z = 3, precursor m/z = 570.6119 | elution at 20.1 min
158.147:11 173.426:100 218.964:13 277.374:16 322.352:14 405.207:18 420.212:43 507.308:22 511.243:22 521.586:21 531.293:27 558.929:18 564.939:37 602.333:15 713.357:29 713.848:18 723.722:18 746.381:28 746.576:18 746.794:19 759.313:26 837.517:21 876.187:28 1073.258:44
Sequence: FHRHQGSNGSATTPGR (high)
Formula: C70H108N28O23
Monoisotopic mass: 1708.8142 Da
Error: -0.2 ppm
Cleavages seen: 5 of 15
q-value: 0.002
Measured neutral mass: 1708.814 Da
Matched peaks:
158.147 11 unassigned
173.426 100 unassigned
218.964 13 unassigned
277.374 16 unassigned
322.352 14 unassigned
405.207 18 unassigned
420.212 43 unassigned
507.308 22 unassigned
511.243 22 b9++
521.586 21 unassigned
531.293 27 y5+
558.929 18 unassigned
564.939 37 p-NH3+++
602.333 15 y6+
713.357 29 y14++
713.848 18 unassigned
723.722 18 unassigned
746.381 28 y8+
746.576 18 unassigned
746.794 19 unassigned
759.313 26 unassigned
837.517 21 unassigned
876.187 28 unassigned
1073.258 44 unassigned

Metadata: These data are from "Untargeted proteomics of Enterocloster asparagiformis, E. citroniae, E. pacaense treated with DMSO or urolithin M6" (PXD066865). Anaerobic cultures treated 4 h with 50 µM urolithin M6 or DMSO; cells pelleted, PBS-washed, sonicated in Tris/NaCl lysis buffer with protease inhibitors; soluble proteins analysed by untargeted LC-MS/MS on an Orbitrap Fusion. The sample: material: cell lysate; treatment: vehicle (DMSO); time: 4 h. Protease for the digest: trypsin. The instrument was Orbitrap Fusion.